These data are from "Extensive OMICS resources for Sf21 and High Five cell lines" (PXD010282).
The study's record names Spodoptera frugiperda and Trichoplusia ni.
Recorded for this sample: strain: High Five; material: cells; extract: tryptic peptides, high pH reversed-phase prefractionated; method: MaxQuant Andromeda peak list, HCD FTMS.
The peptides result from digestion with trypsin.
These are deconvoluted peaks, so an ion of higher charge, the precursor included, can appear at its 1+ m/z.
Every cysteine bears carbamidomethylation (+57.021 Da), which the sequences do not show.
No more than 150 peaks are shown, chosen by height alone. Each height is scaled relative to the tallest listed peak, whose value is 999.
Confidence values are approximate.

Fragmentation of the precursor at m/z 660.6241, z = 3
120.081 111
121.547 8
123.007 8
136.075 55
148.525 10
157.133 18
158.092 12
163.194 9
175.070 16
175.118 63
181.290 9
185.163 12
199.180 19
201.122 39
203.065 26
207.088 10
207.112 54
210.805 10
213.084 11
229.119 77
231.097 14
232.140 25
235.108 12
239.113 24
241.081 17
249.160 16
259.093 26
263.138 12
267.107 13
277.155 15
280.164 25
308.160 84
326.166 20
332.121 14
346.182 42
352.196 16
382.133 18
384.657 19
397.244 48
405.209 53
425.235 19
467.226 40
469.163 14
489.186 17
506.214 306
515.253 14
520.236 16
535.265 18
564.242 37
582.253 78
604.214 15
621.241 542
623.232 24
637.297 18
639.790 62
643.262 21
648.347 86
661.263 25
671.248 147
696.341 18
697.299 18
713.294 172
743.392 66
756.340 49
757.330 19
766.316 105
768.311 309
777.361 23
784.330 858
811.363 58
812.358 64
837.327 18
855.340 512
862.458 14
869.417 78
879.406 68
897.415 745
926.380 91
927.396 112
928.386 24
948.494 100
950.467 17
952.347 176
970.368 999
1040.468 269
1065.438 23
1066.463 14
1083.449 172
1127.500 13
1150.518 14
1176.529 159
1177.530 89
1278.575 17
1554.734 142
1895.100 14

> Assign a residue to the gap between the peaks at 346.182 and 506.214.
gap=160.032; residue=cysteine (C) with carbamidomethylation; residue mass=160.031

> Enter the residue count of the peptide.
17 residues long.

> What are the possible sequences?
1. LSHEDMALIDSFDCNGR (99%)

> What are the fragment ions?
immonium F (120.081), y1-NH3 (158.092), DS-CO internal (175.070), y1 (175.118), b2 (201.122), DS internal (203.065), SF-CO internal (207.112), ID internal (229.119), y2 (232.140), SF internal (235.108), HE-CO internal (239.113), HE internal (267.107), y3 (346.182), HED internal (382.133), y6 2+ (384.657), b4 (467.226), y4-NH3 (489.186), y4 (506.214), b5-H2O (564.242), b5 (582.253), y5-NH3 (604.214), y5 (621.241), b6 (713.294), y13 2+ (757.330), b7-H2O (766.316), y6 (768.311), b7 (784.330), y7-H2O (837.327), y7 (855.340), a8 (869.417), b8-H2O (879.406), b8 (897.415), y8-H2O (952.347), y8 (970.368), y9-H2O (1065.438), y9 (1083.449)

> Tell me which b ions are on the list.
b2, b4, b5, b6, b7 and b8.

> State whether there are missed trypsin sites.
No, none.

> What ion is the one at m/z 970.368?
That peak, m/z 970.368, is y8: the last 8 residues (DSFDCNGR), charge 1+.